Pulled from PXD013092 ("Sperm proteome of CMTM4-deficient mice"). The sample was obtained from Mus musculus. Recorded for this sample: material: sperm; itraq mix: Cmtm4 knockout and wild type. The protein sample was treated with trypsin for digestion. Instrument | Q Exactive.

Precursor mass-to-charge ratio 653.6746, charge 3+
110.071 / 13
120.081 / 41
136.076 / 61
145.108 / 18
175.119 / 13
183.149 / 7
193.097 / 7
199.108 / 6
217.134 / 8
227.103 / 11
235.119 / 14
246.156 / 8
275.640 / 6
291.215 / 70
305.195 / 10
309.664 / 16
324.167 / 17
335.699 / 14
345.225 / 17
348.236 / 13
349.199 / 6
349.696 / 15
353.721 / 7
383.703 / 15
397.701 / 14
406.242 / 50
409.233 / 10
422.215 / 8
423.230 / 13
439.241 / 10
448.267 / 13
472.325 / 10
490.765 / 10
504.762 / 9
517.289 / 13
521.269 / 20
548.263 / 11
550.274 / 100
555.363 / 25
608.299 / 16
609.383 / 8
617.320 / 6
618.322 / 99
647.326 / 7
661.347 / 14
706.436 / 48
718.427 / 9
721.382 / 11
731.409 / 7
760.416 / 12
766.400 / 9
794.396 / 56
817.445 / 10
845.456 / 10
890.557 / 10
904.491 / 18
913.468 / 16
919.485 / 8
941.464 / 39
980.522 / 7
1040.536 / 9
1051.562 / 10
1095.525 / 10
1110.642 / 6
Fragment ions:
- b3, 550.274
- y4, 618.322
- y1, 291.215
- imm. Y, 136.076
- b5, 794.396
- y2, 406.242
- imm. F, 120.081
- b6, 941.464
- y3, 521.269
- whole tag, 145.108
- a6, 913.468
- y4++, 309.664
- a5, 766.400
- b7, 1040.536
- y7, 919.485
- b2, 422.215
- y5, 731.409
- b4, 647.326
What it could be:
1) (itraq4)-YNQPFFVTSLPDDK(itraq4) [0.99]
Modifications: an iTRAQ 4-plex tag on the N-terminus and an iTRAQ 4-plex tag on K14 | Elemental formula: C86[13C]6H135N19[15N]2O26 | Calculated monoisotopic mass: 1958.0029 Da | Mass error: -0.5 ppm | Backbone bonds with an ion: 11 of 13 | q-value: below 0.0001 | From protein: Tripeptidyl-peptidase 2 (Tpp2, Q64514) | Organism: Mus musculus | Order taken from the database: Y1-N2, T8-S9